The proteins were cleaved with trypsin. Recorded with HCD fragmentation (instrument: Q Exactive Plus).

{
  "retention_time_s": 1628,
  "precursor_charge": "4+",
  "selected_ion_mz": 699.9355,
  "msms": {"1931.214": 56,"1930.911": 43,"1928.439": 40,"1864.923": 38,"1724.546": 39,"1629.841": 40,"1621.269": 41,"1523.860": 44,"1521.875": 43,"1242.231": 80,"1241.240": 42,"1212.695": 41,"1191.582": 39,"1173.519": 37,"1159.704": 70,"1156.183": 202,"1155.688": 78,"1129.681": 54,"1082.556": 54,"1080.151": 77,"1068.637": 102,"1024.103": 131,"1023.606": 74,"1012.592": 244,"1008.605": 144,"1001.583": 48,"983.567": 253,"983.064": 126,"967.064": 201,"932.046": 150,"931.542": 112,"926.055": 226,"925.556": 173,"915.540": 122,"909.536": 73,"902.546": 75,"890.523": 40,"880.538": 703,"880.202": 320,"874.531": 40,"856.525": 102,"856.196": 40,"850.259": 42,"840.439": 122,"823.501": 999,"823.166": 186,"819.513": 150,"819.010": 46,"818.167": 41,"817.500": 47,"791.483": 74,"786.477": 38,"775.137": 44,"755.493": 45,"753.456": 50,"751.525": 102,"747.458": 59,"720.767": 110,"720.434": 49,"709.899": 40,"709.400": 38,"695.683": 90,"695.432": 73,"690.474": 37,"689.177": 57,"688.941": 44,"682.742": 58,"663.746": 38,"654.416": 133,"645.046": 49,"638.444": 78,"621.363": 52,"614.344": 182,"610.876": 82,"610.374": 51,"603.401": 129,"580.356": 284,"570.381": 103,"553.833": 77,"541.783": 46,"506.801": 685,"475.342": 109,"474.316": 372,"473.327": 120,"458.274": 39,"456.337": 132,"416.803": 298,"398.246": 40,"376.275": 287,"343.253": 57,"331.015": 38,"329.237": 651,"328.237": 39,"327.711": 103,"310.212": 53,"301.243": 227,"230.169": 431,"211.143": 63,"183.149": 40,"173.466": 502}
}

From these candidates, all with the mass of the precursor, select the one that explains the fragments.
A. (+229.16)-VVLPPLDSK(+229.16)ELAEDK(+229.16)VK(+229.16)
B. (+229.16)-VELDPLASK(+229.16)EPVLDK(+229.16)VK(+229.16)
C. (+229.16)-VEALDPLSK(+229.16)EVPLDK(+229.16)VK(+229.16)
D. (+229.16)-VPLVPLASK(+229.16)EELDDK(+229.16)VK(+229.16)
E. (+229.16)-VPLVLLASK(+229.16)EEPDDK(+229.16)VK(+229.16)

Candidate E.

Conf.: 99%
Annotation: 376.275 y1; 475.342 y2; 416.803 y3++; 474.316 y4++; 1159.704 y6; 580.356 y6++; 709.400 y8++; 931.542 y10++; 621.363 y10+++; 967.064 y11++; 645.046 y11+++; 1023.606 y12++; 682.742 y12+++; 1080.151 y13++; 720.434 y13+++; 1129.681 y14++; 753.456 y14+++; 823.501 y16+++; 329.237 b1; 638.444 b4; 751.525 b5; 690.474 b9++; 819.513 b11++; 925.556 b13++; 983.064 b14++; 301.243 a1; 695.432 p-H2O++++; 695.683 p-NH3++++; 310.212 PLV internal; 230.169 tag ion; 709.899 y8++ iso1; 720.767 y13+++ iso1; 926.055 b13++ iso1; 932.046 y10++ iso1; 983.567 b14++ iso1; 1024.103 y12++ iso1